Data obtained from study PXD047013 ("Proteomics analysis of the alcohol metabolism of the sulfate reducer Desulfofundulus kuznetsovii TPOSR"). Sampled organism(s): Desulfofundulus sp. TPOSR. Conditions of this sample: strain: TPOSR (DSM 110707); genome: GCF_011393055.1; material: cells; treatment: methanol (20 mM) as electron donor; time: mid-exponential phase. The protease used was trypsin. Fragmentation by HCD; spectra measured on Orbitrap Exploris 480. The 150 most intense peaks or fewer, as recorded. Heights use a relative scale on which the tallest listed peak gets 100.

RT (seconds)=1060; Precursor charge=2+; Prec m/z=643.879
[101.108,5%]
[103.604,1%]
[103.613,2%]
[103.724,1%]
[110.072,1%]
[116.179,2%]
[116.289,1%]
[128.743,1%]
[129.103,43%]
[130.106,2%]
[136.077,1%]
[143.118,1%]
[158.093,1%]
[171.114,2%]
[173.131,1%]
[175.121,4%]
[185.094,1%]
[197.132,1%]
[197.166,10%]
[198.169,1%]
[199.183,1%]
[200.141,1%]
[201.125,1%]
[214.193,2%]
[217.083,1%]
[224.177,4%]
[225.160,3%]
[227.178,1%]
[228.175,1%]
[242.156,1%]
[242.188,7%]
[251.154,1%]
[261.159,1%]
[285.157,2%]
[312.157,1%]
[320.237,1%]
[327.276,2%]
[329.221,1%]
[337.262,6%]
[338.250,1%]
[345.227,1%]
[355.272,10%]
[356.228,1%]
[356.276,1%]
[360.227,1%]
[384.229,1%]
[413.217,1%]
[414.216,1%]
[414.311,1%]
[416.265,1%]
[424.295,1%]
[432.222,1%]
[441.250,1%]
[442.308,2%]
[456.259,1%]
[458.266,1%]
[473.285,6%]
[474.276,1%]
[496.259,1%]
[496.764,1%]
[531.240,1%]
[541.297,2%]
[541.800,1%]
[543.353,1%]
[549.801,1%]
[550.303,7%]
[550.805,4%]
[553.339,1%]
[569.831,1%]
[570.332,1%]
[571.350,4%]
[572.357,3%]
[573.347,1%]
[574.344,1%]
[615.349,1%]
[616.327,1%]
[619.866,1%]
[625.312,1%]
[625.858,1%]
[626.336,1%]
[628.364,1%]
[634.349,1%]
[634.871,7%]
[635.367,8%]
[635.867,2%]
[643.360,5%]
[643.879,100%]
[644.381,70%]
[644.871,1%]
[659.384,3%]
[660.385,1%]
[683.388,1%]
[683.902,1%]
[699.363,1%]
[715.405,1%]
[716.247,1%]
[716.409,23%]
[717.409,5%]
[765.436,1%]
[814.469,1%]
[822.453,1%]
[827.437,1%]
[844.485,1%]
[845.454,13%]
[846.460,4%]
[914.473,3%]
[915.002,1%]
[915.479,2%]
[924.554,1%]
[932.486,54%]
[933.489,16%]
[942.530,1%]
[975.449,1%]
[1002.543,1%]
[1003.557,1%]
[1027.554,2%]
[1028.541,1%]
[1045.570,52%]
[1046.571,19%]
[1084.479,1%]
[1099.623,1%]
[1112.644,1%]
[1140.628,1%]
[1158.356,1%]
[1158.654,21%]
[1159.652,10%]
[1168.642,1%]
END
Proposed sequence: KLISEGSVGAGLR
ID confidence: very strong
Close rivals: none
Modified residues: none
Calculated monoisotopic mass: 1285.7354 Da
Share of listed intensity explained: 80%
Specificity: one end was not made by the enzyme
Residues whose order the peaks leave open: G11-L12
What each peak is: a1 (101.11), int. GL-CO (143.12), y1-NH3 (158.09), int. GL (171.11), int. IS-CO (173.13), y1 (175.12), int. LI-CO (199.18), int. IS (201.13), a2 (214.19), int. SE (217.08), b2-H2O (224.18), b2-NH3 (225.16), int. LI (227.18), b2 (242.19), int. VGAG (285.16), a3 (327.28), b3-H2O (337.26), b3-NH3 (338.25), y3 (345.23), b3 (355.27), b3 isotope (356.28), a4 (414.31), y4 (416.27), b4-H2O (424.30), b4 (442.31), y5-NH3 (456.26), y5 (473.29), a5 (543.35), b5-H2O (553.34), b5 (571.35), b6 (628.36), precursor-H2O 2+ (634.87), precursor-NH3 2+ (635.37), precursor-NH3 2+ isotope (635.87), precursor 2+ (643.88), precursor 2+ isotope (644.38), y7 (659.38), y7 isotope (660.39), b7 (715.41), y8 (716.41), y8 isotope (717.41), b8 (814.47), y9-H2O (827.44), y9 (845.45), y9 isotope (846.46), y10-H2O (914.47), y10-H2O isotope (915.48), y10 (932.49), y10 isotope (933.49), b10 (942.53), y11-H2O (1027.55), y11-NH3 (1028.54), y11 (1045.57), y11 isotope (1046.57), b12 (1112.64), y12 (1158.65), y12 isotope (1159.65)